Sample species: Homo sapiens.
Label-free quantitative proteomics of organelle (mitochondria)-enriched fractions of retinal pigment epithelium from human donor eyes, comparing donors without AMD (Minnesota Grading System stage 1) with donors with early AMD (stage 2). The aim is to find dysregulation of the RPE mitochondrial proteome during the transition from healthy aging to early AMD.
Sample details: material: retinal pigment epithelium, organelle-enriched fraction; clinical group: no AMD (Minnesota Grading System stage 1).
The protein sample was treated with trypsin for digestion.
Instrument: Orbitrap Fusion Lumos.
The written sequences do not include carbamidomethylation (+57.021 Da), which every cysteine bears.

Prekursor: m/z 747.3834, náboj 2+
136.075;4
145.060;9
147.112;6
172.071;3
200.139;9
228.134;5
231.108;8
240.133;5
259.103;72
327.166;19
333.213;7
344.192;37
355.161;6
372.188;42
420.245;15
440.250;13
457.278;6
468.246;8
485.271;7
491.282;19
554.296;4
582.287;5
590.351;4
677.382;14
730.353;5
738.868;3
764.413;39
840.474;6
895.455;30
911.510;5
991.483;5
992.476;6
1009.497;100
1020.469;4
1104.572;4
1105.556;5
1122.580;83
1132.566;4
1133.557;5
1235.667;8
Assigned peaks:
y10 1009.50
y11 1122.58
b3 259.10
b4 372.19
y8 764.41
a4 344.19
y9 895.46
y5 491.28
y4 420.25
y7 677.38
int NI-CO 200.14
b2 145.06
y12 1235.67
a3 231.11
b5-NH3 468.25
b5 485.27
y3 333.21
y10-NH3 992.48
b4-NH3 355.16
y1 147.11
a5 457.28
y11-NH3 1105.56
y10-H2O 991.48
int NI 228.13
b7 730.35
b6-NH3 582.29
y11-H2O 1104.57
y6 590.35
parent-NH3 2+ 738.87
int GN 172.07
Ranked matches:
1) SGNIINMSSVASSVK | very strong, 99%
Formula: C61H108N18O23S; Calculated monoisotopic mass: 1492.7555 Da; Backbone bonds with an ion: 12 of 14; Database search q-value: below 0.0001; Taxon: Homo sapiens; Stretches of unproven order: S1-G2, S13-V14